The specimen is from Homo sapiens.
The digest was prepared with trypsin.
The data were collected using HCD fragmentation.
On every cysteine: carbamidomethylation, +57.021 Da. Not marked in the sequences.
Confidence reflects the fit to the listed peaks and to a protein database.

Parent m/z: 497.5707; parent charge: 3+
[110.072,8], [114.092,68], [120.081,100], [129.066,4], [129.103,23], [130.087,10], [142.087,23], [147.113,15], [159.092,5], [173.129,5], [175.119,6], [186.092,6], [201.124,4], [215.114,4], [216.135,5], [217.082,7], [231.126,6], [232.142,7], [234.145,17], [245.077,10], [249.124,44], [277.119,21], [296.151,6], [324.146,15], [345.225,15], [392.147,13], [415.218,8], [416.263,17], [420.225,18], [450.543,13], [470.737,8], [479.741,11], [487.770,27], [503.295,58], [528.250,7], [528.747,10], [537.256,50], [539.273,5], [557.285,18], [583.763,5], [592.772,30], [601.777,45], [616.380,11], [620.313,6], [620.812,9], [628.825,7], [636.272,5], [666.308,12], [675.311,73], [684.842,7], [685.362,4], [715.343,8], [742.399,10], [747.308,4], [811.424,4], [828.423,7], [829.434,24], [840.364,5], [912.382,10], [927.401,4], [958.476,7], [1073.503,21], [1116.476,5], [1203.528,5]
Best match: [+42.0106]-VFEDESGKHWSK (prob. 0.99)
Monoisotopic mass: 1489.6838 Da
Precursor mass error: +4.4 ppm
Explained intensity: 75%
Cleavages seen: 10 of 11
Species: Homo sapiens
Observed mass: 1489.690 Da
Fragment matches:
147.11,y1+
234.15,y2+
420.23,y3+
557.29,y4+
742.40,y6+
829.43,y7+
415.22,y7++
958.48,y8+
479.74,y8++
1073.50,y9+
537.26,y9++
601.78,y10++
675.31,y11++
450.54,y11+++
142.09,b1+
129.10,y1-H2O+
130.09,y1-NH3+
216.14,y2-H2O+
539.27,y4-H2O+
811.42,y7-H2O+
470.74,y8-H2O++
528.25,y9-H2O++
528.75,y9-NH3++
592.77,y10-H2O++
666.31,y11-H2O++
114.09,a1+
217.08,ES internal
245.08,ED internal
249.12,FE-CO internal
277.12,FE internal
296.15,HW-CO internal
324.15,HW internal
392.15,FED internal
110.07,Imm-H
120.08,Imm-F
159.09,Imm-W